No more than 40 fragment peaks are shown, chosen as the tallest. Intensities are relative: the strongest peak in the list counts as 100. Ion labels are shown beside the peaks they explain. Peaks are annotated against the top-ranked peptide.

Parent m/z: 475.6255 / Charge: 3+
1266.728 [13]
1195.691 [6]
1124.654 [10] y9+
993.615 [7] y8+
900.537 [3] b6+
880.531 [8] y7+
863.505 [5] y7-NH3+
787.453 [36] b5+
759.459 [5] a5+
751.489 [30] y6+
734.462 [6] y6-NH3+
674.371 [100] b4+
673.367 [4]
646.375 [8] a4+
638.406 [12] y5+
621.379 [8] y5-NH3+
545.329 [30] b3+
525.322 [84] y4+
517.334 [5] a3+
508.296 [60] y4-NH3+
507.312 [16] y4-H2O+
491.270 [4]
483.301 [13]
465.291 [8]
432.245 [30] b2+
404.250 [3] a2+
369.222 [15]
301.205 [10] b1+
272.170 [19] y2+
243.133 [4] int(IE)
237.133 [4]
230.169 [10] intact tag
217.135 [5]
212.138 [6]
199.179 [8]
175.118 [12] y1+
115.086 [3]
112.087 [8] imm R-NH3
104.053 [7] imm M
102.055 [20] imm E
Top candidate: (tmt)-AMIELIPRPR, probability 99%
Mods: a TMT 6/10/11-plex tag on the N-terminus
Formula: C61[13C]4H114N17[15N]O15S
Theoretical neutral mass: 1423.8536 Da
Share of listed intensity explained: 86%
Protein: VWFA domain-containing protein (NEMVEDRAFT_v1g207953, A7S7E3)
Position in protein: 3016-3025
Neutral mass: 1423.855 Da
Order taken from the database: P7-R8

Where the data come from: Sample source (organism): Nematostella vectensis. Conditions of this sample: material: decellularized mesoglea (extracellular matrix). The digest was prepared with trypsin. The data come from Q Exactive.